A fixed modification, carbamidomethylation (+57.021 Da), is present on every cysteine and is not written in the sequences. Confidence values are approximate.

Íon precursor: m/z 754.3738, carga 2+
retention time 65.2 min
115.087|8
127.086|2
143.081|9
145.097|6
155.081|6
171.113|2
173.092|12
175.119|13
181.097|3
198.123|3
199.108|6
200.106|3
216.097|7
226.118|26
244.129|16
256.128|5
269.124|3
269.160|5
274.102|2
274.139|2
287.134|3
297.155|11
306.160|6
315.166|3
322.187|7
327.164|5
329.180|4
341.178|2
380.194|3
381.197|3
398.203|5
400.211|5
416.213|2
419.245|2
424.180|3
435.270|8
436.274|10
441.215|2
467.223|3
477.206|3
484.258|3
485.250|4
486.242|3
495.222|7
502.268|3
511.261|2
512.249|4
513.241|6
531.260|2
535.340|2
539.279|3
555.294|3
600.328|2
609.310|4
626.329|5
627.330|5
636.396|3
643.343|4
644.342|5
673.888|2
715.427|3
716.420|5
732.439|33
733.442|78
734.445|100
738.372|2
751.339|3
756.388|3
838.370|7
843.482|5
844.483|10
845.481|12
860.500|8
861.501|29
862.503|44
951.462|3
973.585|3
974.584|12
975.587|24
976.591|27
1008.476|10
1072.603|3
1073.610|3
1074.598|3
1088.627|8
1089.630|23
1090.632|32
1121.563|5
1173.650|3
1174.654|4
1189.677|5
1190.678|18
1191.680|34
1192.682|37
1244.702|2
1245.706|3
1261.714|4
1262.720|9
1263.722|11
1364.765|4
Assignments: y1 175.119, y2 306.160, y7 751.339, y8 838.370, y9 951.462, y10 1008.476, y11 1121.563, b3 274.102, y9-H2O++ 467.223, y12-NH3++ 609.310, b6-H2O 539.279
Suggested sequence: ESGLLGISGVSSDMR, probability 90%
Modified residues: none
Formula: C61H106N18O24S
Theoretical neutral mass: 1506.7348 Da
Backbone bonds with an ion: 8 of 14
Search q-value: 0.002
Protein: Acetate kinase (ackA, D8DU70)
Position in protein: 271-285
Neutral mass: 1506.733 Da

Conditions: The sample is from Segatella baroniae B14. Sample conditions: strain: B14; material: cells; medium: M2-B. Protein digestion was performed with trypsin. Instrument: Q Exactive HF; fragmentation: HCD.